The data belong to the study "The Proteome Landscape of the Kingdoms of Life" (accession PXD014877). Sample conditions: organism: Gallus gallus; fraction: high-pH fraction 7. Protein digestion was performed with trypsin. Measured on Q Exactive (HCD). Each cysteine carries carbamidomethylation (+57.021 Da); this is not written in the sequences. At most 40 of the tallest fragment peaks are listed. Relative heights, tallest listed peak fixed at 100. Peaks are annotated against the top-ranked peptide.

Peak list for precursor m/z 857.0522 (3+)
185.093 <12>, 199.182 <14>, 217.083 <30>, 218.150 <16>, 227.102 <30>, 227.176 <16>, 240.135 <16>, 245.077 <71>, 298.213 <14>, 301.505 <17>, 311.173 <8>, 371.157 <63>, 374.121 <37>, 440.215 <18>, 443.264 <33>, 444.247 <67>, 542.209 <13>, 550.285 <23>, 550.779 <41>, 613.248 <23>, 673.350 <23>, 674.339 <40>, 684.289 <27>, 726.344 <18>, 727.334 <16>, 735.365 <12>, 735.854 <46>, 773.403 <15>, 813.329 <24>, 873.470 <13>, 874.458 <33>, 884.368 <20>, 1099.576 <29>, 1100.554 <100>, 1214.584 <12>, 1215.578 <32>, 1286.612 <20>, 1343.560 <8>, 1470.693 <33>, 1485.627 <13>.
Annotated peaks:
y2 +AK: 218.150
y4 +PQ(deam): 444.247
y6 +TE: 674.339
y7 +V: 773.403
y8 +T: 874.458
y10 +PE: 1100.554
y10^2+: 550.779
y11 +D: 1215.578
y12 +A: 1286.612
y14 +PS: 1470.693
y14^2+: 735.854
b2 +DE: 245.077
b3 +E: 374.121
b5 +PA: 542.209
b6 +A: 613.248
b7 +A: 684.289
b8 +E: 813.329
b9 +A: 884.368
y14-17^2+: 727.334
a2: 217.083
internal PS: 185.093
internal EP: 227.102
internal PAA: 240.135
internal PAAA: 311.173
internal PSAD: 371.157
internal PAAAE: 440.215
Candidate: DEEPAAAEATNPSADPETVTEPQ(deam)AK
Posterior probability: 95%
Formula: C106H165N27O47; Precursor mass error: -0.1 ppm; Cleavages seen: 16 of 24; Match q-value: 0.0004; Observed mass: 2568.135 Da; Order not fixed by the main ion series: D1-E2, P4-A5, T10-N11, P12-S13, P16-E17, T20-E21, P22-Q23, A24-K25